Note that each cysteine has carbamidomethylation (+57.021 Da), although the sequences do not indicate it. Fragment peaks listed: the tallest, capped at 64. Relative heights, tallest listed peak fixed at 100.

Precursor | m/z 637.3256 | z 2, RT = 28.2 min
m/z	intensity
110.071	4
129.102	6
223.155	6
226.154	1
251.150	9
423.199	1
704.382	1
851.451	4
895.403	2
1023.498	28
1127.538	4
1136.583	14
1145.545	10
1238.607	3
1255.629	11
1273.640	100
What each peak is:
- 704.382: y5+
- 851.451: y6+
- 1023.498: y8+
- 1136.583: y9+
- 251.150: b2+
- 423.199: b4+
- 1127.538: b9+
- 129.102: y1-H2O+
- 223.155: a2+
- 1273.640: parent+
- 110.071: H immonium
Best candidate: HLGDFHRTYK (very strong, 99%)
Formula: C58H84N18O15
Calculated monoisotopic mass: 1272.6364 Da
Precursor mass error: +0.2 ppm
Explained intensity: 87%
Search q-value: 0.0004
Protein's organism: Homo sapiens
Measured neutral mass: 1272.637 Da

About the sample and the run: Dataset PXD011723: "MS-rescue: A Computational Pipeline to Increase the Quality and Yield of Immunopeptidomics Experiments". The sample was taken from Homo sapiens. The peptides were analyzed without enzymatic digestion. The instrument was Orbitrap Fusion Lumos.